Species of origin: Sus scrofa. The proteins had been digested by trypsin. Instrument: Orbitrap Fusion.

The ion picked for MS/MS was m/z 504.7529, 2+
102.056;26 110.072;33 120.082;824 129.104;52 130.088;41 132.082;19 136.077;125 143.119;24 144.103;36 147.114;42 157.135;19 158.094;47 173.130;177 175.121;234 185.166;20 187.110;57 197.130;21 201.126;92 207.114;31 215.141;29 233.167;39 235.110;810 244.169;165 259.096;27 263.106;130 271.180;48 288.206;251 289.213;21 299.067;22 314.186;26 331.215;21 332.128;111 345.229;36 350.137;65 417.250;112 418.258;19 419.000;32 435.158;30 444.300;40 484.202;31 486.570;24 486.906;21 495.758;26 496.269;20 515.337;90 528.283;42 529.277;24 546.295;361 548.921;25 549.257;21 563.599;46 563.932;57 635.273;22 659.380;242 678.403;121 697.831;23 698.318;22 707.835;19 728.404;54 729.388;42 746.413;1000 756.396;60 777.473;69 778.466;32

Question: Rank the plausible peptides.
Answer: DFSLEQ(+0.98)LR, near certain, 99%

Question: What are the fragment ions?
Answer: [(175.121, "y1"), (288.206, "y2"), (417.250, "y3"), (546.295, "y4"), (659.380, "y5"), (746.413, "y6"), (263.106, "b2"), (350.137, "b3"), (158.094, "y1-NH3"), (271.180, "y2-NH3"), (528.283, "y4-H2O"), (728.404, "y6-H2O"), (729.388, "y6-NH3"), (332.128, "b3-H2O"), (235.110, "a2"), (495.758, "p-H2O 2+"), (173.130, "internal SL-CO"), (201.126, "internal SL"), (259.096, "internal EQ(+0.98)"), (102.056, "Imm-E"), (120.082, "Imm-F")]

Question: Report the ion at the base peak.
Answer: The peak at m/z 746.413 is assigned to y6, which represents the last 6 residues (SLEQLR), charge 1+.

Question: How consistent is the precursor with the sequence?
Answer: Compared with the calculated m/z (504.7535), the error amounts to -1.1 ppm.

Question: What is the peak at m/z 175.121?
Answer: At m/z 175.121 the ion is y1, which denotes the last residue (R), charge 1+.